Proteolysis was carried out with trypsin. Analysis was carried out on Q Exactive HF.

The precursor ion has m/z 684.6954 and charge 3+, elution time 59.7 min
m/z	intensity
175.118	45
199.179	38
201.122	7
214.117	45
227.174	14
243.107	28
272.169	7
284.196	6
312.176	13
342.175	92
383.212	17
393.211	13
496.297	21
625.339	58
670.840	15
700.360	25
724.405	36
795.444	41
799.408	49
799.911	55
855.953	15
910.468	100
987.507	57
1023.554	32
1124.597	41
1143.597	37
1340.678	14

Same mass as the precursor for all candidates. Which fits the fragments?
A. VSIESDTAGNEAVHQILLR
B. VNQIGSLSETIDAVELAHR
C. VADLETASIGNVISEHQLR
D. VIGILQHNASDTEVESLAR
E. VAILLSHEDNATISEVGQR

Candidate B. b and y ion matches: 1 for A, 16 for B, 2 for C, 2 for D and 2 for E.

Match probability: 0.99
Labelled peaks: [(910.468, "y8"), (342.175, "b3"), (625.339, "y5"), (799.911, "y15²⁺ 13C"), (799.408, "y15²⁺"), (214.117, "b2"), (175.118, "y1"), (795.444, "y7"), (1124.597, "y10"), (724.405, "y6"), (1023.554, "y9"), (243.107, "int(NQ)"), (496.297, "y4"), (383.212, "y3"), (855.953, "y16²⁺"), (670.840, "y12²⁺"), (1340.678, "y12"), (312.176, "y2"), (201.122, "int(SL)")]